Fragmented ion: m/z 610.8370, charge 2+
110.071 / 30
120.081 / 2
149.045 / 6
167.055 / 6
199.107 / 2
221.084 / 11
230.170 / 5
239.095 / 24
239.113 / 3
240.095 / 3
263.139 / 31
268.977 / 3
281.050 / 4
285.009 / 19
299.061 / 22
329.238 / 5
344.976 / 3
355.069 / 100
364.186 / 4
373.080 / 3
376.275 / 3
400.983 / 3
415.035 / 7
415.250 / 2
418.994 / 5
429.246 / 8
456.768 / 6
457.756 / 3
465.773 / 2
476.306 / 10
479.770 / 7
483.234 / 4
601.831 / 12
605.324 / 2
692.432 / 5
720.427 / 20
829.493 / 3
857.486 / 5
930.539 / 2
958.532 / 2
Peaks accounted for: 263.139: y2 | 110.071: immonium H | 720.427: b4 | 601.831: precursor-H2O++ | 476.306: b2 | 429.246: b5++ | 479.770: b6++ | 230.170: whole tag | 857.486: b5 | 692.432: a4 | 329.238: b1 | 364.186: y3 | 483.234: y4-H2O | 829.493: a5 | 958.532: b6 | 120.081: immonium F | 930.539: a6
Rank 1: (+229.16)-VFPFHTPF
Probability: 98%
PTMs: a TMT 6/10/11-plex tag on the N-terminus
Elemental formula: C60[13C]4H86N11[15N]O12
Explained intensity: 39%
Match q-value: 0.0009
Protein: Large ribosomal subunit protein bL19 (rplS, A0A6P1ZKP1)
Position in protein: 72-79
Organism: Oceanidesulfovibrio marinus
Observed mass: 1219.659 Da
Order not shown by the fragments: P3-F4, P7-F8

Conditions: Species of origin: Oceanidesulfovibrio marinus. Sample details: run type: fraction series; strain: CS1; material: cells. The proteins underwent trypsin digestion. Spectra were acquired by HCD fragmentation; the instrument was Q Exactive Plus.